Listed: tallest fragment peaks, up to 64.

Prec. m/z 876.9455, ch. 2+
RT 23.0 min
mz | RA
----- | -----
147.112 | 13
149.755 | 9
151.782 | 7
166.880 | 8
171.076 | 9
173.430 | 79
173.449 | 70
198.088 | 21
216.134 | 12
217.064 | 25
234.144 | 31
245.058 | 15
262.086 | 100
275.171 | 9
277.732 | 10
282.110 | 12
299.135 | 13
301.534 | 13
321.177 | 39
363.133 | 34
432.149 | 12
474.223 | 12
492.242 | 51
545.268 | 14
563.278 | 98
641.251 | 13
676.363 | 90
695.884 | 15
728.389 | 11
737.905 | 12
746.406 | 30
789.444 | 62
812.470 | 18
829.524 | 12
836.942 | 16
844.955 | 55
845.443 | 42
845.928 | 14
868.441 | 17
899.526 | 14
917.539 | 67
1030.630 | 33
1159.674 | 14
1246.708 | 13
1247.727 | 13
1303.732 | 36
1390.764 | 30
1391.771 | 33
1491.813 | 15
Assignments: y1 (147.112); y2 (234.144); y3 (321.177); y5 (492.242); y6 (563.278); y7 (676.363); y8 (789.444); y9 (917.539); y10 (1030.630); y11 (1159.674); y12 (1246.708); y13 (1303.732); y14 (1390.764); y14 2+ (695.884); y15 (1491.813); y15 2+ (746.406); b2 (262.086); b3 (363.133); y2-H2O (216.134); y5-H2O (474.223); y6-H2O (545.268); y9-H2O (899.526); y15-NH3 2+ (737.905); b2-CH4SO (198.088); b2-NH3 (245.058); b3-CH4SO (299.135); b4-H2O (432.149); p-NH3 2+ (868.441); y14 13C (1391.771)
Peptide: M(ox)NTSGSEIKIIAGNSSK
Estimated confidence: confident
PTMs: oxidation on M1 | Monoisotopic mass: 1751.8724 Da | Intensity explained: 68% | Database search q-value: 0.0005 | Source protein: Ribose-phosphate pyrophosphokinase (prs, Q181B3) | Location: 1-17

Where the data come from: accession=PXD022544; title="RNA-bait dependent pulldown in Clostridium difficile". organism=Clostridioides difficile 630. Experimental condition: strain: 630; material: cell lysate; extract: RNA-bait pull-down eluate (streptavidin beads). Protease for the digest: trypsin. Mass spectrometer Orbitrap Fusion, fragmentation HCD.